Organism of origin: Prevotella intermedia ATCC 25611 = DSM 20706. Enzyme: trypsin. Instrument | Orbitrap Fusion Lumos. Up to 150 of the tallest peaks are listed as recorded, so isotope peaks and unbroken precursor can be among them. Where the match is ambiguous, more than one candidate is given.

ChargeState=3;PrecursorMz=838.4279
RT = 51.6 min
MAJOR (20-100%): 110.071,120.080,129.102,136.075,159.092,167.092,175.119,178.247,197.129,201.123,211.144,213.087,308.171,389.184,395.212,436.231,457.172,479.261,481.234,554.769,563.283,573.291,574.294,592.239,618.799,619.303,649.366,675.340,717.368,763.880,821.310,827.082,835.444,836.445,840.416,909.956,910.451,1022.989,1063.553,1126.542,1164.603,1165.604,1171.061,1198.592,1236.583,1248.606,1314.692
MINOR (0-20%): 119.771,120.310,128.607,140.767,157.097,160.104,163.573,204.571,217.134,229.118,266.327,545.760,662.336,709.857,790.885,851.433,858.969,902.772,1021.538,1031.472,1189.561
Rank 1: H[+57.0215]LGAHPFSGFQLTEVWGLNFAK
Probability correct: 55%
Other possibilities: [+57.0215]-HLGAHPFSGFQLTEVWGLNFAK, 10%; [+57.0215]-HLGAHPFSGFQITEVWGLNFAK, 10%; something else, 25%
Annotated peaks, taking the likeliest candidate: [(573.291, "b5"), (159.092, "imm(W)"), (649.366, "y6"), (619.303, "b11^2 iso1"), (618.799, "b11^2"), (120.080, "imm(F)"), (129.102, "y1-H2O"), (110.071, "imm(H)"), (167.092, "a1"), (1164.603, "y10"), (836.445, "y7 iso1"), (835.444, "y7"), (574.294, "b5 iso1"), (554.769, "b10^2"), (436.231, "b4"), (481.234, "b9^2"), (389.184, "internal-PFSG"), (1063.553, "y9"), (308.171, "b2"), (1236.583, "b11"), (1165.604, "y10 iso1"), (675.340, "b12^2"), (201.123, "y2-NH3"), (840.416, "y15-NH3^2"), (479.261, "y4"), (229.118, "internal-EV"), (545.760, "b10-H2O^2")]